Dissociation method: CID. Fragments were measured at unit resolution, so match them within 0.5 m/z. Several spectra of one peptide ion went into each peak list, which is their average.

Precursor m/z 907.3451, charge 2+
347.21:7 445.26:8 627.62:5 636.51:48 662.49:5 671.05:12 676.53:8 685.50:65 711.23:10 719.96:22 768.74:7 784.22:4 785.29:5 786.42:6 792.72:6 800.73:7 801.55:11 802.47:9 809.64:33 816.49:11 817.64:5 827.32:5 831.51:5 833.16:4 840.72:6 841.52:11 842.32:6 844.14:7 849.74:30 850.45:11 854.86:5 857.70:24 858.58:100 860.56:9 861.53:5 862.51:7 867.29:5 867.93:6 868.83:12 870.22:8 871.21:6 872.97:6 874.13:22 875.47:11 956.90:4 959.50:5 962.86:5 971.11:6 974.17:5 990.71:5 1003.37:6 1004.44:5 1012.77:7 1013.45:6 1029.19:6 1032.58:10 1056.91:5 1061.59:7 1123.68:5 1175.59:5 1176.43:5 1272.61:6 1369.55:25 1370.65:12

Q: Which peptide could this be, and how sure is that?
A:
* NYS[+79.9663]PPNFSNES[+79.9663]IER | good, 95%

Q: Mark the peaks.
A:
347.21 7 b3-H3PO4+
445.26 8 b3+
627.62 5 ?
636.51 48 y11-H3PO4++
662.49 5 ?
671.05 12 ?
676.53 8 y11-H2O++
685.50 65 y11++
711.23 10 ?
719.96 22 y12-H3PO4++
768.74 7 ?
784.22 4 ?
785.29 5 ?
786.42 6 ?
792.72 6 ?
800.73 7 ?
801.55 11 y13-H3PO4++
802.47 9 ?
809.64 33 ?
816.49 11 y7-H3PO4+
817.64 5 y7-H3PO4+ M+1
827.32 5 y6+
831.51 5 ?
833.16 4 ?
840.72 6 ?
841.52 11 y13-H2O++
842.32 6 ?
844.14 7 ?
849.74 30 ?
850.45 11 y13++
854.86 5 ?
857.70 24 ?
858.58 100 parent-H3PO4++
860.56 9 ?
861.53 5 ?
862.51 7 ?
867.29 5 ?
867.93 6 ?
868.83 12 ?
870.22 8 ?
871.21 6 ?
872.97 6 ?
874.13 22 ?
875.47 11 ?
956.90 4 ?
959.50 5 ?
962.86 5 ?
971.11 6 ?
974.17 5 ?
990.71 5 ?
1003.37 6 b9-H3PO4+
1004.44 5 ?
1012.77 7 ?
1013.45 6 ?
1029.19 6 ?
1032.58 10 ?
1056.91 5 ?
1061.59 7 y8+
1123.68 5 ?
1175.59 5 y9+
1176.43 5 ?
1272.61 6 y10+
1369.55 25 y11+
1370.65 12 y11+ M+1

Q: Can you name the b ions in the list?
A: b3.